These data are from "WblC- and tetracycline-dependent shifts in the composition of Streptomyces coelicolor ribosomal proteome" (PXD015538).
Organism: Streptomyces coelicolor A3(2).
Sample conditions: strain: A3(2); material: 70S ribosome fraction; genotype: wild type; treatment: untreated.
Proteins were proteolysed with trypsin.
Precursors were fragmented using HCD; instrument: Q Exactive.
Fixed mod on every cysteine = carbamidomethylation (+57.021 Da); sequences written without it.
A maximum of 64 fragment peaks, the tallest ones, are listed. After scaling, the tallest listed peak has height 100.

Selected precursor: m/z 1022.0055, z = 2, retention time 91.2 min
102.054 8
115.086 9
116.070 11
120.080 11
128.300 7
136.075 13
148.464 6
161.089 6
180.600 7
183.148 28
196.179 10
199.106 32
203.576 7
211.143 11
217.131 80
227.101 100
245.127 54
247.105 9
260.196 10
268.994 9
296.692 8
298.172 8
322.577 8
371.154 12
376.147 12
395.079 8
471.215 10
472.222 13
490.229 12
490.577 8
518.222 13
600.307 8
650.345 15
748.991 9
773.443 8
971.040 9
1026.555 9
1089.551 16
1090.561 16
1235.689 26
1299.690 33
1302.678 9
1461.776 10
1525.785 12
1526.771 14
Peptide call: SGEPFPEPISVGYM[Oxidation]YILK, probability 90%
Mods: oxidation on M14; Elemental formula: C96H143N19O28S; Calculated monoisotopic mass: 2042.0071 Da; Precursor mass error: -5.2 ppm; Intensity explained: 27%; Bonds covered: 5 of 17; Species: Streptomyces coelicolor; Observed mass: 2041.996 Da; Order not shown by the fragments: S1-P4, P6-E7, P8-I9, S10-I16, L17-K18
Explained peaks: E immonium = 102.054, F immonium = 120.080, Y immonium = 136.075, y(2) = 260.196, b(4) = 371.154, a(5) = 490.229, b(5) = 518.222, y(11)++ = 650.345, y(9) = 1089.551, y(9) isotope = 1090.561, y(11)-CH4SO = 1235.689, y(11) = 1299.690, y(13) = 1525.785